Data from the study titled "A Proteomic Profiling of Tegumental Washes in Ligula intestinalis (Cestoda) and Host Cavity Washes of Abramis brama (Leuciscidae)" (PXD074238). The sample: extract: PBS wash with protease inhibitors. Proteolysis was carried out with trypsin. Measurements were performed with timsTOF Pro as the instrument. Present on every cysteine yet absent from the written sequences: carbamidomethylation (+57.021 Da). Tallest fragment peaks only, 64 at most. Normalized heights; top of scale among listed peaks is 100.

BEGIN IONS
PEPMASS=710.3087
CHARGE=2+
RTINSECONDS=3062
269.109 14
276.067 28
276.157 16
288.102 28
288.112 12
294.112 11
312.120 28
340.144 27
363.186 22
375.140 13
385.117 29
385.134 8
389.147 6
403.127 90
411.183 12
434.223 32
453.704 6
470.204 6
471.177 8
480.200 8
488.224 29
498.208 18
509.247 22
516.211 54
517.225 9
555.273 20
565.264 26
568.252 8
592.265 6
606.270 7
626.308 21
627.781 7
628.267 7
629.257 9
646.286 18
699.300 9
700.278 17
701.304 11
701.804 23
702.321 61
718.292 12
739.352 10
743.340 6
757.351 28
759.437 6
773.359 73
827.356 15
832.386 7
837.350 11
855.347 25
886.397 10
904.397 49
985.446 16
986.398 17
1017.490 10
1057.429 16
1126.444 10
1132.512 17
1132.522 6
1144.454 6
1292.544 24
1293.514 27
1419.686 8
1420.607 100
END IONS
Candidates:
* [+27.9949]-VCDLMAHMASKE (85%)
Mods: formylation on the N-terminus
Formula: C57H94N16O20S3
Calculated mass: 1418.5992 Da
Cleavages seen: 10 of 11
Measured neutral mass: 1418.603 Da
Annotated peaks: int. HM = 269.11; int. CD = 276.07; y2 = 276.16; b2 = 288.10; int. MAH = 340.14; y3 = 363.19; a3 = 375.14; b3-H2O = 385.12; int. CDL = 389.15; b3 = 403.13; int. AHMA = 411.18; y4 = 434.22; b4-H2O = 498.21; y9++ = 509.25; b4 = 516.21; y5 = 565.26; b11-H2O++ = 627.78; b11-NH3++ = 628.27; b6-H2O = 700.28; prec-H2O++ = 701.30; prec-NH3++ = 701.80; y6 = 702.32; b6 = 718.29; y7 = 773.36; a7 = 827.36; b7-H2O = 837.35; b7 = 855.35; y8-H2O = 886.40; y8 = 904.40; b8 = 986.40; y9 = 1017.49; b9 = 1057.43; b10-H2O = 1126.44; y10 = 1132.51; b10 = 1144.45; y11 = 1292.54